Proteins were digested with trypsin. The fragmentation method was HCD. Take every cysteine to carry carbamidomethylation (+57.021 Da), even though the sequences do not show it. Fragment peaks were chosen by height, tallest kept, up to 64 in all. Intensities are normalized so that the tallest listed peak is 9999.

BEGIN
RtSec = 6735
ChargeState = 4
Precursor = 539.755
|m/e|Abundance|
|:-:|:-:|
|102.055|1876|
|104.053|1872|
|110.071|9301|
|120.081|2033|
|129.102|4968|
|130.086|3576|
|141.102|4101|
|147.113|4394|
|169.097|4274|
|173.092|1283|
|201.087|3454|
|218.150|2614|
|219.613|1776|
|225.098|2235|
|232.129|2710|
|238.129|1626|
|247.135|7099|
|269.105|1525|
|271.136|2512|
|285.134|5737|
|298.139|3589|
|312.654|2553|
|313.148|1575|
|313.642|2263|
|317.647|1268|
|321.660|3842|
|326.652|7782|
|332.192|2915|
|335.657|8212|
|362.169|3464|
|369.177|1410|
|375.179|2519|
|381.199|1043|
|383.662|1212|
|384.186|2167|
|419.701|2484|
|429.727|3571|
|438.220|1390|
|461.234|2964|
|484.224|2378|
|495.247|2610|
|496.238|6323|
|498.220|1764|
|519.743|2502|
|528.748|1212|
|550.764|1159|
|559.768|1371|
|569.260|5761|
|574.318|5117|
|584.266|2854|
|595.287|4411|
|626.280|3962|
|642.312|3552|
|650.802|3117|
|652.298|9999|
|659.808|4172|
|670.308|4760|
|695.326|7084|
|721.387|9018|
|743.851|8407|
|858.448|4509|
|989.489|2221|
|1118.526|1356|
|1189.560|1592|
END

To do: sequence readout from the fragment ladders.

A neutral mass of 2154.991 Da follows from the precursor at m/z 539.755 with charge 4+.

y series | from C-terminus | start H2O + H+ (19.018):
y1 147.113: +128.095 = K
y2 218.150: +71.037 = A
y3 332.192: +114.042 = N
y4 461.234: +129.042 = E
y5 574.318: +113.084 = L/I
y6 721.387: +147.069 = F
y7 858.448: +137.061 = H
y8 989.489: +131.041 = M
y9 1118.526: +129.037 = E
y10 1189.560: +71.034 = A
Difference between MH+ and the last y ion: 966.44 = a stretch of undetermined residues

b ladder, read from the N-terminal end, beginning with a proton (1.007):
b2 225.098: +224.091 = a mass that would fit H + S
b3 381.199: +156.101 = R
b4 438.220: +57.021 = G
b5 569.260: +131.040 = M
b6 670.308: +101.048 = T

Joining the ladders at b 670.308 and y 1189.560: 297.14 = a stretch of undetermined residues

From these steps alone: [224.091 Da]RGMT[297.14 Da]AEMHFLENAK. L stands for leucine or isoleucine, which have the same mass.

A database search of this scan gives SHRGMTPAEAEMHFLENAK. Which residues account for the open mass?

224.091 Da is SH, whose residues add up to 224.091.
297.14 Da is PAE, whose residues add up to 297.132.
Calculated mass 2154.994 Da; observed 2154.991 Da.

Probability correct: 99%
Assigned peaks: b6-H2O 652.298; immonium H 110.071; y6 721.387; y13(2+) 743.851; b6(2+) 335.657; b6-H2O(2+) 326.652; y12(2+) 695.326; y13(3+) 496.238; b5 569.260; b5(2+) 285.134; y5 574.318; y1-H2O 129.102; b6 670.308; y7 858.448; y10(2+) 595.287; y1 147.113; int(PA) 169.097; y11(2+) 659.808; int(PA-CO) 141.102; int(PAE) 298.139; y1-NH3 130.086; y7(2+) 429.727; a6 642.312; int(AE) 201.087; y11-H2O(2+) 650.802; y4 461.234; y3 332.192; b11(2+) 584.266; y2 218.150; y8(2+) 495.247; b7-H2O(2+) 375.179; b10(2+) 519.743; b8(2+) 419.701; b9(2+) 484.224; b2 225.098; y8 989.489; b7(2+) 384.186; immonium F 120.081; immonium E 102.055; immonium M 104.053; b4(2+) 219.613; int(PAEAE) 498.220; y10 1189.560; int(MH) 269.105; int(PAEA) 369.177; b4 438.220; y9(2+) 559.768; y9 1118.526; int(AE-CO) 173.092; y9-H2O(2+) 550.764; b3 381.199